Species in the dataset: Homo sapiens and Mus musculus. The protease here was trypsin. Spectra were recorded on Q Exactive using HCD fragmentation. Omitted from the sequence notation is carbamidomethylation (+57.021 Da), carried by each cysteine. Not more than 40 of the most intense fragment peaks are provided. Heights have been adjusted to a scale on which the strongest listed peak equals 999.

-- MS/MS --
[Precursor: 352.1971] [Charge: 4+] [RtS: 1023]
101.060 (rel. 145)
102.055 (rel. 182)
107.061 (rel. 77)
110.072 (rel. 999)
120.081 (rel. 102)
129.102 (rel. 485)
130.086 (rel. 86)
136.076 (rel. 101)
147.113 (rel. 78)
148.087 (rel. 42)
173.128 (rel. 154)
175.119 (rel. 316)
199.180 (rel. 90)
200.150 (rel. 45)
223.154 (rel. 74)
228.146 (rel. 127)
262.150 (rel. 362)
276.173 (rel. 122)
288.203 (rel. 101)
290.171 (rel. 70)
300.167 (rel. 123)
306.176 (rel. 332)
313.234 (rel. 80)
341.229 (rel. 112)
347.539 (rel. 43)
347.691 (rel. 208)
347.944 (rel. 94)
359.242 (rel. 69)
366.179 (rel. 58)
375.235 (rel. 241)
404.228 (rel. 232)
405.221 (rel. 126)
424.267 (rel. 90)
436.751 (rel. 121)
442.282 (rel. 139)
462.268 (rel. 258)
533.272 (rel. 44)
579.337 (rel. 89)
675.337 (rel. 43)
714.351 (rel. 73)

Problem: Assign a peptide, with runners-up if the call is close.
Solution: RALTHIDHSLSR (confidence 99%)

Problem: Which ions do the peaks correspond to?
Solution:
imm H	110.072
y(2)	262.150
y(1)	175.119
y(4)	462.268
y(3)	375.235
b(7)^2	404.228
p-H2O^4	347.691
b(4)	442.282
b(2)	228.146
y(7)-H2O^2	405.221
y(5)^2	300.167
b(3)	341.229
p-NH3^4	347.944
b(4)-H2O	424.267
b(5)	579.337
a(3)	313.234
y(6)	714.351
b(5)^2	290.171
HID internal	366.179
a(2)	200.150
y(9)^2	533.272

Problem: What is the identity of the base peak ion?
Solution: The peak at m/z 110.072 is the ion imm H, which here means the immonium ion of histidine.